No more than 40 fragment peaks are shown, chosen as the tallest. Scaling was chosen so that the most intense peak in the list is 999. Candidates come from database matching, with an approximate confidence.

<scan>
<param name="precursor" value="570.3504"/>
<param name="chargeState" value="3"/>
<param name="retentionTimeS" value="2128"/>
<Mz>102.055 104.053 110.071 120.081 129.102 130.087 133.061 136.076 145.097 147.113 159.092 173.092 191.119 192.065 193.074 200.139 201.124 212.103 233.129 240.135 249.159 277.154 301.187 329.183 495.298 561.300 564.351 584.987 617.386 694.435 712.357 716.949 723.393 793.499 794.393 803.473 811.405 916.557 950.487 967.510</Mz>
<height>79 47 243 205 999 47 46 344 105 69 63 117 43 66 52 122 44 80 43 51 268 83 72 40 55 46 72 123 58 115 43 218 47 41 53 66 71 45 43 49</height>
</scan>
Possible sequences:
1) YIAKVVELVAKYGKK | very strong, 99%
PTMs: none; Theoretical neutral mass: 1708.0287 Da; Error: +0.4 ppm; Share of listed intensity explained: 57%; Cleavages seen: 7 of 14; Protein match: Acyl-CoA-binding protein homolog 1 isoform X1 (LOC108253865, A0A1S4EPH8); Position in protein: 74-88; Species: Diaphorina citri
Assignments: [(102.055, "immonium E"), (129.102, "y1-H2O"), (130.087, "y1-NH3"), (136.076, "immonium Y"), (147.113, "y1"), (249.159, "a2"), (277.154, "b2"), (495.298, "y4"), (564.351, "prec-H2O(3+)"), (617.386, "y11(2+)"), (694.435, "y6"), (716.949, "y13(2+)"), (793.499, "y7"), (803.473, "b7"), (916.557, "b8")]

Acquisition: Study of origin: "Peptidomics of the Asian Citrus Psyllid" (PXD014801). The sample comes from Diaphorina citri. The study develops methods to extract endogenous peptides from the Asian citrus psyllid, the insect vector of the bacteria causing Huanglongbing, and describes its native peptidome with a focus on candidate neuropeptides. Phenol, chloroform/methanol and TCA/acetone extraction methods were compared. Peptides analyzed as is, no protease digest. The measurements were made on Orbitrap Fusion Lumos.